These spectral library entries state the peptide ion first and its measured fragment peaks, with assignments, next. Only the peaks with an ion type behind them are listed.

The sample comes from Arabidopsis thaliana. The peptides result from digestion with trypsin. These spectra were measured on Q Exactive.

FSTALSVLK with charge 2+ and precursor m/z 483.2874
147.112 = 25 (y1)
201.123 = 7 (int LS)
207.112 = 76 (a2)
215.141 = 6 (y4-NH3(2+))
217.097 = 10 (b2-H2O)
260.196 = 36 (y2)
282.181 = 9 (int LSV-H2O)
286.177 = 6 (int TAL)
300.192 = 6 (int LSV)
318.144 = 12 (b3-H2O)
357.232 = 13 (y7-H2O(2+))
359.263 = 9 (y3)
373.207 = 8 (int STAL)
446.298 = 35 (y4)
520.276 = 9 (b5)
559.380 = 46 (y5)
630.418 = 53 (y6)
713.453 = 7 (y7-H2O)
731.465 = 100 (y7)
800.490 = 8 (y8-H2O)
818.497 = 83 (y8)
Match probability: 99%

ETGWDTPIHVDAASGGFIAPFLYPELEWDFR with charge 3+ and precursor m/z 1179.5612
159.091 = 4 (immonium W)
175.118 = 2 (y1)
217.133 = 6 (int PF-CO)
245.127 = 11 (int PF)
316.164 = 3 (int APF)
322.186 = 13 (y2)
358.211 = 12 (int PFL)
429.247 = 2 (int FIAP)
521.272 = 5 (int PFLY)
546.258 = 5 (y8(2+))
623.291 = 3 (y4)
627.792 = 2 (y9(2+))
752.332 = 3 (y5)
788.847 = 7 (b16-H2O(2+))
797.856 = 12 (b16(2+))
806.391 = 15 (y12(2+))
841.912 = 6 (y13(2+))
848.393 = 4 (y6-NH3)
862.384 = 6 (b17-H2O(2+))
865.416 = 4 (y6)
871.389 = 11 (b17(2+))
927.935 = 4 (b18(2+))
954.445 = 4 (b19-H2O(2+))
963.447 = 7 (b19(2+))
1037.454 = 3 (b9)
1073.501 = 2 (y8-H2O)
1091.508 = 73 (y8)
1136.531 = 4 (b10)
1254.573 = 38 (y9)
1322.605 = 4 (b12)
1367.657 = 15 (y10)
1393.630 = 7 (b13)
1480.667 = 2 (b14)
1514.724 = 7 (y11)
1594.711 = 9 (b16)
1611.772 = 100 (y12)
1682.811 = 26 (y13)
1741.777 = 11 (b17)
1854.844 = 14 (b18)
1907.874 = 5 (b19-H2O)
1925.884 = 32 (b19)
Match probability: 99%

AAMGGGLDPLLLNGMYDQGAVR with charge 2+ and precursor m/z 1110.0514
175.118 = 7 (y1)
183.148 = 2 (int PL-CO)
211.143 = 4 (int PL)
228.133 = 2 (int LN)
274.186 = 2 (y2)
324.227 = 3 (int PLL)
326.170 = 2 (int LDP)
331.141 = 2 (b4)
402.243 = 4 (y4)
417.190 = 2 (a6)
439.251 = 2 (int LDPL)
445.186 = 4 (b6)
530.302 = 15 (y5)
540.258 = 2 (b7-H2O)
558.271 = 5 (b7)
645.329 = 5 (y6)
655.286 = 4 (b8-H2O)
673.296 = 14 (b8)
765.392 = 2 (y14-NH3(2+))
773.899 = 6 (y14(2+))
808.391 = 9 (y7)
883.434 = 8 (b10)
939.429 = 5 (y8)
978.497 = 2 (b11-H2O)
996.460 = 22 (y9)
1093.473 = 3 (y10-NH3)
1101.532 = 2 (parent-NH3(2+))
1206.563 = 2 (y11-NH3)
1223.581 = 49 (y11)
1336.663 = 28 (y12)
1529.775 = 7 (y14-NH3)
1546.800 = 100 (y14)
1644.785 = 2 (y15-NH3)
1661.826 = 33 (y15)
Match probability: 99%

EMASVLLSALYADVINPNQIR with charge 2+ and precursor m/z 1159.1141
175.118 = 10 (y1)
201.122 = 3 (int LS)
233.094 = 3 (a2)
261.089 = 4 (b2)
282.181 = 3 (int SVL-H2O)
288.201 = 5 (y2)
300.190 = 3 (int SVL)
332.126 = 4 (b3)
401.148 = 9 (b4-H2O)
416.257 = 3 (y3)
419.157 = 4 (b4)
500.212 = 17 (b5-H2O)
518.227 = 6 (b5)
610.326 = 5 (y5-NH3)
613.294 = 13 (b6-H2O)
627.355 = 56 (y5)
631.306 = 10 (b6)
724.364 = 5 (y6-NH3)
726.381 = 9 (b7-H2O)
741.398 = 57 (y6)
744.387 = 5 (b7)
813.416 = 10 (b8-H2O)
831.421 = 4 (b8)
854.480 = 29 (y7)
884.452 = 16 (b9-H2O)
902.454 = 9 (b9)
953.549 = 28 (y8)
997.542 = 7 (b10-H2O)
1015.538 = 8 (b10)
1068.573 = 42 (y9)
1139.610 = 66 (y10)
1302.673 = 100 (y11)
1415.756 = 73 (y12)
1486.794 = 50 (y13)
1556.794 = 6 (y14-NH3)
1573.822 = 89 (y14)
1686.903 = 53 (y15)
1799.990 = 37 (y16)
Match probability: 99%

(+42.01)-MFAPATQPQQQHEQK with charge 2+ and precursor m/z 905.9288
141.102 = 2 (int AP-CO)
147.112 = 5 (y1)
169.096 = 7 (int AP)
191.118 = 3 (int FA-CO)
219.112 = 2 (int FA)
226.118 = 3 (int QP)
230.112 = 2 (int TQ)
240.135 = 2 (int APA)
252.133 = 7 (int PAT-H2O)
258.144 = 3 (y2-NH3)
270.144 = 11 (int PAT)
275.170 = 4 (y2)
321.127 = 58 (b2)
392.164 = 22 (b3)
398.204 = 16 (int PATQ)
404.212 = 2 (y3)
489.213 = 3 (b4)
511.753 = 6 (y8(2+))
541.271 = 8 (y4)
619.291 = 4 (int PQQQH)
626.301 = 7 (y10(2+))
669.322 = 6 (y5)
701.835 = 13 (y12-NH3(2+))
710.352 = 65 (y12(2+))
745.867 = 14 (y13(2+))
748.333 = 4 (int PQQQHE)
780.355 = 3 (y6-NH3)
897.401 = 17 (parent-NH3(2+))
1004.477 = 7 (y8-H2O)
1022.500 = 80 (y8)
1133.517 = 10 (y9-NH3)
1251.600 = 17 (y10)
1322.640 = 6 (y11)
1401.672 = 14 (y12-H2O)
1419.693 = 100 (y12)
Match probability: 99%